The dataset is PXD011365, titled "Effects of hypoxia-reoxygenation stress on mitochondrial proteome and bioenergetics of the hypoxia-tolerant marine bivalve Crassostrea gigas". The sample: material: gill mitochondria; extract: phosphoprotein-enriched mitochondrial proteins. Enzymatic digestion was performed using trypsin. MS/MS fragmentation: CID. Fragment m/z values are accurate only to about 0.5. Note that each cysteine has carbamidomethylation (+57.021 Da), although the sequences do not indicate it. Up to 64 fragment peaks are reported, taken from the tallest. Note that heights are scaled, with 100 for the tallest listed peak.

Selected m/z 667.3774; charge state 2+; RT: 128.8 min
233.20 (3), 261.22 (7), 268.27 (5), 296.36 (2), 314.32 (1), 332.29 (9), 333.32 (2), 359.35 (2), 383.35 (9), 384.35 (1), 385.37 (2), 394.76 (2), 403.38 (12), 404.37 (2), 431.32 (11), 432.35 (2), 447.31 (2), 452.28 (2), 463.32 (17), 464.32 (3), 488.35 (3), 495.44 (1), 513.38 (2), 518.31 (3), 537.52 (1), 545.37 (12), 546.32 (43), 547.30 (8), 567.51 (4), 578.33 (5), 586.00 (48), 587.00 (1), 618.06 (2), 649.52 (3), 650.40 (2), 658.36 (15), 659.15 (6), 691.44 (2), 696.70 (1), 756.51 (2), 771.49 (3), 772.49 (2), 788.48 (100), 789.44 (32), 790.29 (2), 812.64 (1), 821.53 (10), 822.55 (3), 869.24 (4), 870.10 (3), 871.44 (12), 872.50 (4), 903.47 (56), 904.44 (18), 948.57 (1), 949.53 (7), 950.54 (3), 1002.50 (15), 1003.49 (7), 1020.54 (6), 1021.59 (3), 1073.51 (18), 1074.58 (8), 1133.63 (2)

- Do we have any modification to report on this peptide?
  No modifications to list.

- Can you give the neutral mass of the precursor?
  1332.740 Da, obtained as 2 × (m/z − 1.00728).

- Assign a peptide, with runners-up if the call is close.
  VTIAQYIGELAR
Posterior probability: 99%

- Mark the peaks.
  488.35 y4, 545.37 y5, 567.51 y10++, 771.49 b7-H2O, 821.53 y7, 822.55 y7 isotope, 949.53 y8, 950.54 y8 isotope, 1002.50 y9-H2O, 1020.54 y9, 1021.59 y9 isotope

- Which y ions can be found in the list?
  y4, y5, y7, y8, y9 and y10.